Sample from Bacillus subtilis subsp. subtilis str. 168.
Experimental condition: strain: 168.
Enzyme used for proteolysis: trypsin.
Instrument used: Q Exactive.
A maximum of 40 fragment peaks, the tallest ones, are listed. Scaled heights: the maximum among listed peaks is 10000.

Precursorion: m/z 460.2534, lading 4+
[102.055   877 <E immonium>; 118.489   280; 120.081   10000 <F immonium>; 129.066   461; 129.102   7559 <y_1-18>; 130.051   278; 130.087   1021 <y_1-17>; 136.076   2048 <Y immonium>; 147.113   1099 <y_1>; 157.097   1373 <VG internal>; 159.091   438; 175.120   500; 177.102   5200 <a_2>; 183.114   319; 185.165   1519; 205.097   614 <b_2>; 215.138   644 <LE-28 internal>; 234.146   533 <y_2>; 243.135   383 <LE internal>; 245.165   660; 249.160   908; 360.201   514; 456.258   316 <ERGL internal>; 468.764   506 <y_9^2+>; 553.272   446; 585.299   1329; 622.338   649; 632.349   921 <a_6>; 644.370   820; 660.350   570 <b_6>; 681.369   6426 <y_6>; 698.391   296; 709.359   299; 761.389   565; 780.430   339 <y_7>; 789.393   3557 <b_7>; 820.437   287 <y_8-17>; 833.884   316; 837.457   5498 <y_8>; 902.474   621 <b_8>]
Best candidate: GFERGLELVGVGYRASK (prob. 0.99)
PTMs: none
Elemental formula: C82H132N24O24
Monoisotopic mass: 1836.9846 Da
Explained intensity: 83%
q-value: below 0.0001
Organism: Bacillus subtilis